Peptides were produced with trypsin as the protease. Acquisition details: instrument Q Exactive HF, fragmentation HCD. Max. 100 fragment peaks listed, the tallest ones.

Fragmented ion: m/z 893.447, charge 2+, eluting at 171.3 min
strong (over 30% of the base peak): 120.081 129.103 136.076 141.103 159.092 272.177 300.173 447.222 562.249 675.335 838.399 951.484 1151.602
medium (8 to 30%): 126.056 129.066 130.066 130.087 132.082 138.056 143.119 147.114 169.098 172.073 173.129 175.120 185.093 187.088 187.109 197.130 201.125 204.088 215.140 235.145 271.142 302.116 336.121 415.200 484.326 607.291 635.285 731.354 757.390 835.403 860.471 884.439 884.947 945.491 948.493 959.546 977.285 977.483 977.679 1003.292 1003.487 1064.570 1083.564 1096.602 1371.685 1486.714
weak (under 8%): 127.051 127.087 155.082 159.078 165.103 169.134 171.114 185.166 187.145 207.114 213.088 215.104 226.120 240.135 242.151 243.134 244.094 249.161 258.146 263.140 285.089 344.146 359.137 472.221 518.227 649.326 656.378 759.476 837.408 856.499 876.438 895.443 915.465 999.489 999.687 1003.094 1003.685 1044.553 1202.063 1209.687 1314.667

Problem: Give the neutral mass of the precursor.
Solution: Multiplying (m/z − 1.00728) by 2 gives a neutral mass of 1784.879 Da.

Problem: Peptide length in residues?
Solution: Residues: 15.

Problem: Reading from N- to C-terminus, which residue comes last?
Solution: K, that is, lysine.

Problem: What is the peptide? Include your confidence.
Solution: LWDGYSLLYIDGNEK
Match confidence: confident, 99%

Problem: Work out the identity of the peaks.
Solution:
y1	147.114
y4	447.222
y5	562.249
y6	675.335
y7	838.399
y8	951.484
y9	1064.570
y10	1151.602
y11	1314.667
y12	1371.685
y13	1486.714
b2	300.173
b3	415.200
b4	472.221
b5	635.285
b7	835.403
b8	948.493
y1-H2O	129.103
y1-NH3	130.087
y2-H2O	258.146
y11-NH3(2+)	649.326
a2	272.177
a5	607.291
prec-H2O(2+)	884.439
internal-GN	172.073
internal-SL-CO	173.129
internal-SL	201.125
internal-NE	244.094
internal-WD	302.116
internal-DGY	336.121
internal-WDG	359.137
imm. Y	136.076
imm. W	159.092
prec-H2O(2+) iso1	884.947

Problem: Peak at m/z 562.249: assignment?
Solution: m/z 562.249: y5, the last 5 residues (DGNEK), charge 1+.

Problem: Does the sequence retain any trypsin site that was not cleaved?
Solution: Zero missed sites.

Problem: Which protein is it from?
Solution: Collagen IV NC1 domain-containing protein (692625, A0A8R2M9X2), residues 1611 to 1625 (shared; other genes: 2).